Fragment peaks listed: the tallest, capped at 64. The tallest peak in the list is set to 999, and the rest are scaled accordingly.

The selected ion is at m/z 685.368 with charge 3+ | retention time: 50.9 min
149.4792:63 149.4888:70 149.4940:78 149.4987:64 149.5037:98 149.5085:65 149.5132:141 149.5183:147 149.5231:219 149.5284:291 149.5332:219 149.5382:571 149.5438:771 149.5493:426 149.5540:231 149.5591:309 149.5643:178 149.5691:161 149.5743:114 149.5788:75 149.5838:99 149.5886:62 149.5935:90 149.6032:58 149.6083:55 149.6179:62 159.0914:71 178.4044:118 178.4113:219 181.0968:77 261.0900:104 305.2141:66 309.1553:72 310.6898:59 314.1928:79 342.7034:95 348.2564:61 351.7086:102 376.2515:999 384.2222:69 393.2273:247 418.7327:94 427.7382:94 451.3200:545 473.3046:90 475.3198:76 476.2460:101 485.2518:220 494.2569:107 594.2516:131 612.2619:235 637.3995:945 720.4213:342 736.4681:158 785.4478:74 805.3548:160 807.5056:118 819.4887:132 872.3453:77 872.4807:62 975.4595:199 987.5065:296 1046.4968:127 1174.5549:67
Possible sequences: {"(tmtpro)-APPNTSDMEAVWK(tmtpro)": "confident"}
Mods: a TMTpro tag on the N-terminus and a TMTpro tag on K13; Formula: C79[13C]14H146N18[15N]4O27S; Matched intensity: 33%; Cleavages seen: 9 of 12; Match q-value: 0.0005; From protein: Vesicle-associated membrane protein-associated protein A (VAPA, Q9P0L0); Location: 102-114; Species: Homo sapiens; Measured neutral mass: 2053.082 Da
Labelled peaks: 376.2515 b1 | 637.3995 y2 | 451.3200 y1 | 987.5065 b7 | 612.2619 PPNTSD internal | 736.4681 y3 | 807.5056 y4 | 473.3046 b2 | 785.4478 b5 | 309.1553 PPN internal | 159.0914 imm(W) | 305.2141 whole tag | 872.4807 b6 | 348.2564 a1 | 310.6898 y2-NH3++

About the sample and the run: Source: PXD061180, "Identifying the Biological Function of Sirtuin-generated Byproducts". Sample organism: Homo sapiens. Recorded for this sample: strain: HCT116; material: cell lysate; extract: soluble fraction after 48-58 °C heat gradient; multiplexed treatments: water control, O-acetyl-ADP-ribose, ADP-ribose, nicotinamide, NAD, AMP (1 mM each). Peptides were generated by digestion with trypsin. MS/MS on Orbitrap Fusion Lumos, fragmentation by HCD.